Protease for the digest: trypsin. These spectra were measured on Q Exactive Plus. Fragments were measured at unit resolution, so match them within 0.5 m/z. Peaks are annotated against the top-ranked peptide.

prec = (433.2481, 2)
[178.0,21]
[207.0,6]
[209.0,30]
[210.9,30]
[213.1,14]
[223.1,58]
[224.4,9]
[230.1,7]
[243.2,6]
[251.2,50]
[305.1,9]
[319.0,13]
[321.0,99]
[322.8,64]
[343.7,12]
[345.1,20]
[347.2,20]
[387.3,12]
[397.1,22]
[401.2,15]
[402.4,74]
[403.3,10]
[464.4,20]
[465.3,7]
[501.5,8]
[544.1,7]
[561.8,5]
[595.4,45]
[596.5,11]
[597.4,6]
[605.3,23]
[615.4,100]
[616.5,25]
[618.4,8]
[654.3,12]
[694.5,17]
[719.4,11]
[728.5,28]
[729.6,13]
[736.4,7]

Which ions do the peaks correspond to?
{"y6+": 615.4, "y4+": 402.4, "a2+": 223.1, "b2+": 251.2, "y7+": 728.5, "y6+ isotope": 616.5, "b3-H2O+": 347.2, "b4+": 464.4, "y7+ isotope": 729.6, "b7+": 719.4, "y4+ isotope": 403.3, "y5+": 501.5, "b6+": 618.4, "y2-H2O+": 230.1, "b4+ isotope": 465.3}

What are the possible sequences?
HINVPGTK
Certainty: 99%
Not ruled out: none